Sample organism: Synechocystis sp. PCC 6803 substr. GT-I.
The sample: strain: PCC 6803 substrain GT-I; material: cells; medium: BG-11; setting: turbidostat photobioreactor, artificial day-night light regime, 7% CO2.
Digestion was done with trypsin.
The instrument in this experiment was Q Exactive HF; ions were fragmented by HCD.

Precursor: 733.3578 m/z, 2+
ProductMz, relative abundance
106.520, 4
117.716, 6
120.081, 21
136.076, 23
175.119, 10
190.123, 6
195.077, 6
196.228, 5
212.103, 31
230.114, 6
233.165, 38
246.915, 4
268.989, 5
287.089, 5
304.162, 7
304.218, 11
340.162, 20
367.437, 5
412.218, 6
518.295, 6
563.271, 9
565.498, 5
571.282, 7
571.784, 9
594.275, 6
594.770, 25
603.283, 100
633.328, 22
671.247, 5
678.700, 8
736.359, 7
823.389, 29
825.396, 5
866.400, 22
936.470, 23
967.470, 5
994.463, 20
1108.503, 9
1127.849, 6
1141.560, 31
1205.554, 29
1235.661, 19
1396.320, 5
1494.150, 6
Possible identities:
  FIPNQSNM[+15.9949]TIER	99%
Modified residues: oxidation on M8 | Chemical formula: C62H100N18O21S | Precursor mass error: -1.4 ppm | Share of listed intensity explained: 61% | Protein's organism: Synechocystis sp. | Residues the ladder does not order: F1-I2, S6-M8, T9-I10
Identified fragments: y(1) 175.119 | y(2) 304.162 | y(4) 518.295 | y(7) 866.400 | y(8) 994.463 | y(9) 1108.503 | y(10) 1205.554 | y(10)²⁺ 603.283 | y(10)-CH4SO 1141.560 | y(10)-CH4SO²⁺ 571.282 | y(10)-H2O²⁺ 594.275 | y(10)-NH3²⁺ 594.770 | a(2) 233.165 | internal-PN 212.103 | internal-PNQ 340.162 | immonium F 120.081 | y(10)-CH4SO²⁺+i 571.784
Likely also present: TQSLVISSQSSTAR (2+), giving b(2) 230.114 | y(7) 736.359 | y(8) 823.389 | y(9) 936.470 | y(12) 1235.661